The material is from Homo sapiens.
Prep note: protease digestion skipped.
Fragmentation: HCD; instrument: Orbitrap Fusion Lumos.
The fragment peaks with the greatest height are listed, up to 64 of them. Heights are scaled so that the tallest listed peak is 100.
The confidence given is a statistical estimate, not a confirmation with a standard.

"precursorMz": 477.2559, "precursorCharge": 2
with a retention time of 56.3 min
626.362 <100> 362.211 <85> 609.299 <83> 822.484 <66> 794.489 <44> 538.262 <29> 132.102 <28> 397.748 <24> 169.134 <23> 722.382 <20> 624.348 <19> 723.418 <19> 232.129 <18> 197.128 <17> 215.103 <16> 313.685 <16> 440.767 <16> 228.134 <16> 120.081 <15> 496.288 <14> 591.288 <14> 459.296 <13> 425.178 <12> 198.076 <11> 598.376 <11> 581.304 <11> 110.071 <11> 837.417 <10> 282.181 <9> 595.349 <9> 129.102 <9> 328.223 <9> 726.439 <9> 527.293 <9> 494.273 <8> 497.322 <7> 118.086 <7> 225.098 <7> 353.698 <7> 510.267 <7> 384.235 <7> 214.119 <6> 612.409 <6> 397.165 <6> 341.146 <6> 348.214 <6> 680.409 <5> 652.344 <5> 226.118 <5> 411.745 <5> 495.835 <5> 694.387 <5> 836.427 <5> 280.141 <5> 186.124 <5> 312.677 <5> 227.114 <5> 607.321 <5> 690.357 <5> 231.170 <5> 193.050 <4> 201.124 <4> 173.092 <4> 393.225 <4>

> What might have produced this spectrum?
HSAELALNV, near certain

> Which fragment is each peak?
110.07  immonium H
118.09  y1
214.12  y2-H2O
215.10  y2-NH3
225.10  b2
232.13  y2
425.18  b4
510.27  a5
538.26  b5
581.30  a6
591.29  b6-H2O
609.30  b6
694.39  a7
722.38  b7
836.43  b8

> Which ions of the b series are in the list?
b2, b4, b5, b6, b7 and b8.

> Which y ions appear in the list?
y1 and y2.

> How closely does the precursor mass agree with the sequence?
The m/z should be 477.2562 in theory, so the error is -0.6 ppm.